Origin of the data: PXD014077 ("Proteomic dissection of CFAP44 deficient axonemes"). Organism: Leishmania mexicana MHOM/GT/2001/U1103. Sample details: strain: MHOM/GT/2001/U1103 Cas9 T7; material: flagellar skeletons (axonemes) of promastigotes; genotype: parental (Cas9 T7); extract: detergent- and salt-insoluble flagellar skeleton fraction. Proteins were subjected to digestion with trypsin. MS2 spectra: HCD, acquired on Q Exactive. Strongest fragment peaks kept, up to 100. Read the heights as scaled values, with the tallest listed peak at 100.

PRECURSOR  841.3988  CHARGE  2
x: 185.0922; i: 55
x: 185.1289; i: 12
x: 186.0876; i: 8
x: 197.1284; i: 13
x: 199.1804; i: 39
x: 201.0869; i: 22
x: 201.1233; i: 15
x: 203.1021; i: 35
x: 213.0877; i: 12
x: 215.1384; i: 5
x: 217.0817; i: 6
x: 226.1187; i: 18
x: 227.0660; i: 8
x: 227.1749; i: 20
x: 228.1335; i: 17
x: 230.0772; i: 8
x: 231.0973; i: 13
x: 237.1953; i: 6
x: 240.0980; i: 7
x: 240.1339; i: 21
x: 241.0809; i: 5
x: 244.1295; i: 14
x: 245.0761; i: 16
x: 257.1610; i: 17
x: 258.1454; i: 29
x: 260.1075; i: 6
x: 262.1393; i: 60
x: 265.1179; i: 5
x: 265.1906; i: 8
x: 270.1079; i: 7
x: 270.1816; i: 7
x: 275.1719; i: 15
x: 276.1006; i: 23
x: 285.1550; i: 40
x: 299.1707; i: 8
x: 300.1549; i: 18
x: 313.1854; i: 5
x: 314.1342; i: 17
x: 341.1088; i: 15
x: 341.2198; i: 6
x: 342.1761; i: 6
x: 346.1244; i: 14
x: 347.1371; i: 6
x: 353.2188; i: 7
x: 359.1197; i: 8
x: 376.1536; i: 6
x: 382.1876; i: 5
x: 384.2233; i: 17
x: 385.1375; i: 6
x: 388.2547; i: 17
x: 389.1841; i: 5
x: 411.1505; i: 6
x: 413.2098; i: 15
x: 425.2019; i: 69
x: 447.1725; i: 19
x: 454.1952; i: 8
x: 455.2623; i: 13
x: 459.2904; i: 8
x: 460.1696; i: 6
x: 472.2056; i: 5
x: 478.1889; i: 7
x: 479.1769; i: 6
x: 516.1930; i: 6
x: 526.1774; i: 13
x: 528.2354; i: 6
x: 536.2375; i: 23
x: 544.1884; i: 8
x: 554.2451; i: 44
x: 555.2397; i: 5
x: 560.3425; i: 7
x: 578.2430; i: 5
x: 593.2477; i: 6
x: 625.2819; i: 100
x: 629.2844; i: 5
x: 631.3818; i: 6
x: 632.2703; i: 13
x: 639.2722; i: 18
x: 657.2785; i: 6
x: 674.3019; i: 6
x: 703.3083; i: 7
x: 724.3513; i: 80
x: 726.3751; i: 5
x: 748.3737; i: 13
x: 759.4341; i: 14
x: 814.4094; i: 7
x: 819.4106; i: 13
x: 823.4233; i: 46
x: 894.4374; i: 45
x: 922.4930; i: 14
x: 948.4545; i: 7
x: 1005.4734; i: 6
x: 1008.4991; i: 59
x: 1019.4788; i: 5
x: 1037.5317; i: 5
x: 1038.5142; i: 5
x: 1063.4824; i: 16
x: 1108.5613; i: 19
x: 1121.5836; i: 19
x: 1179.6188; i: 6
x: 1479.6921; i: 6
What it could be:
1. TTEDNLNAVVAEYDK (almost certain)
Elemental formula: C71H112N18O29; Calculated monoisotopic mass: 1680.7843 Da; Mass error: -0.7 ppm; Explained intensity: 59%; Bond coverage: 10 of 14; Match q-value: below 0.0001; Source protein: Uncharacterized protein (LMXM_36_6010, E9AU36); Organism: Leishmania mexicana; Neutral mass: 1680.783 Da
Interpreted peaks: b(2)-H2O 185.0922; int NA 186.0876; int AE 201.0869; b(2) 203.1021; int TE-H2O 213.0877; int ED-CO 217.0817; int ED-H2O 227.0660; int NL 228.1335; int DN 230.0772; int TE 231.0973; y(2)-H2O 244.1295; int ED 245.0761; y(2) 262.1393; int AVV 270.1816; int NAV 285.1550; int LNA 299.1707; int VAE 300.1549; b(3)-H2O 314.1342; int EDN-H2O 341.1088; int AVVA 341.2198; int NLN 342.1761; int TED 346.1244; int EDN 359.1197; int NAVV 384.2233; y(3) 425.2019; b(4) 447.1725; int TEDN 460.1696; int EDNL 472.2056; int AEYD 479.1769; y(4)-H2O 536.2375; b(5)-NH3 544.1884; y(4) 554.2451; y(5) 625.2819; b(6)-NH3 657.2785; b(6) 674.3019; y(6) 724.3513; y(7) 823.4233; y(9) 1008.4991; y(10) 1121.5836; y(13) 1479.6921